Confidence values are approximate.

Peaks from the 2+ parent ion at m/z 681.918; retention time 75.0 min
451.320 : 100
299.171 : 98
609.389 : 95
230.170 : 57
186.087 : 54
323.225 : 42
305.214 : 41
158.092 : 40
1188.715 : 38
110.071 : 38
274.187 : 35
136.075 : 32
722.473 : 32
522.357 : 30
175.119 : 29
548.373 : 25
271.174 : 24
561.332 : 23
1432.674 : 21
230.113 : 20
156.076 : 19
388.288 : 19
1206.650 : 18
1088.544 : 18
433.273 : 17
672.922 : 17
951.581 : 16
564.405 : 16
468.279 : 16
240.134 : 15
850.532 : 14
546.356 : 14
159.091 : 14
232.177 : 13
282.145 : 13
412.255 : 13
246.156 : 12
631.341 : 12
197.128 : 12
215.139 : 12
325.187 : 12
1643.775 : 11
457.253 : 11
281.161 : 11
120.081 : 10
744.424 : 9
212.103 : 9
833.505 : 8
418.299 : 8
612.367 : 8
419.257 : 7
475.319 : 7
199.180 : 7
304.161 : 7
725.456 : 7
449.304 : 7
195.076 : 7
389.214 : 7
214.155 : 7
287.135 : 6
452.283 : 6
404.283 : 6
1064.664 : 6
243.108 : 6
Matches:
1) NALLTQISAK(tmtpro), probability 0.99
Modifications: a TMTpro tag on K10
Chemical formula: C54[13C]7H108N14[15N]2O18
Matched intensity: 47%
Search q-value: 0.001
From protein: Golgb1 protein (Golgb1, B2RWW2)
Residues: 1859-1868
Identified fragments:
m/z 451.320: y1
m/z 299.171: b3
m/z 609.389: y3
m/z 186.087: b2
m/z 305.214: cleaved tag
m/z 158.092: a2
m/z 722.473: y4
m/z 522.357: y2
m/z 271.174: a3
m/z 230.113: int TQ
m/z 951.581: y6
m/z 850.532: y5
m/z 282.145: b3-NH3
m/z 412.255: b4
m/z 197.128: int LT-H2O
m/z 215.139: int LT
m/z 281.161: b3-H2O
m/z 212.103: int TQ-H2O
m/z 833.505: y5-NH3
m/z 1064.664: y7

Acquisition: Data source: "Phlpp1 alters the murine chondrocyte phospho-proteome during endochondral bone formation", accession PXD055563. This one is from Mus musculus. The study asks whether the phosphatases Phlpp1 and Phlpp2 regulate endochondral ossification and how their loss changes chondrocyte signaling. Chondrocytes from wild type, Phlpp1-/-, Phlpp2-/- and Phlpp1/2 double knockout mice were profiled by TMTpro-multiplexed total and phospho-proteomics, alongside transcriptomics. Proteins were subjected to digestion with trypsin. Instrument | Orbitrap Fusion Lumos.